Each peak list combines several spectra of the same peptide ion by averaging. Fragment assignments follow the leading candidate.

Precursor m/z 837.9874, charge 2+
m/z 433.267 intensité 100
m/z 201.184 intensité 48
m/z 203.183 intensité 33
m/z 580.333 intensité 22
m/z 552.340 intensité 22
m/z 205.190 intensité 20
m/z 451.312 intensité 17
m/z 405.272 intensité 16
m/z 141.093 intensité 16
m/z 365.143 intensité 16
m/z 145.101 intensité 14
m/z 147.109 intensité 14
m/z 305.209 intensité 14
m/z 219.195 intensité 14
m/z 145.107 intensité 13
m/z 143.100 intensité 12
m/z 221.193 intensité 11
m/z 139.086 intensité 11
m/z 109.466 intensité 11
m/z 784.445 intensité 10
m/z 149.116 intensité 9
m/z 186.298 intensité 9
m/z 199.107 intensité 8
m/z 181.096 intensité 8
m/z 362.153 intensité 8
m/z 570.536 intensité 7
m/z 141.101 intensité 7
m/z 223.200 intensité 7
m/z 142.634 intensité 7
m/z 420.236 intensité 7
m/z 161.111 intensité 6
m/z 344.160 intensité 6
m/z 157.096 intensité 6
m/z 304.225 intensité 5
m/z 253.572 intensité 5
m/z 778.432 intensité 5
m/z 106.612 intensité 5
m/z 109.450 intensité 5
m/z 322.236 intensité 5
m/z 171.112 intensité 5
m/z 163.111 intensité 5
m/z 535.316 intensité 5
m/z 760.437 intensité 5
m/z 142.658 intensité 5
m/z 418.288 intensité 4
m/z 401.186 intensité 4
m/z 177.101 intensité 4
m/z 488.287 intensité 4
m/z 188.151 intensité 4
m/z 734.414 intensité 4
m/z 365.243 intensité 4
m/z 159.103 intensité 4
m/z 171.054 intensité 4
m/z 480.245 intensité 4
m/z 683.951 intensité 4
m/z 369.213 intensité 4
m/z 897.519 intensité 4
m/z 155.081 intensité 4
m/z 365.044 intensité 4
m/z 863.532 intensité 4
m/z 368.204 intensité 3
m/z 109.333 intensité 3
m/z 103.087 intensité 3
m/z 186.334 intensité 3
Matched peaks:
- y1+, 451.312
- y4+, 784.445
- y5+, 897.519
- b1+, 433.267
- b2+, 580.333
- b4+, 778.432
- a1+, 405.272
- a2+, 552.340
- internal PTIG, 369.213
- cleaved tag, 305.209
Interpretation: (+304.21)-QFPTIGFEK(+304.21) 99%
Modifications: an iTRAQ 8-plex tag on the N-terminus and an iTRAQ 8-plex tag on K9 | Formula: C65[13C]14H123N17[15N]2O20 | Bond coverage: 5 of 8 | Residues whose order the peaks leave open: P3-T4, G6-E8

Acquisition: The sample derives from Arabidopsis thaliana. Fragmentation = HCD.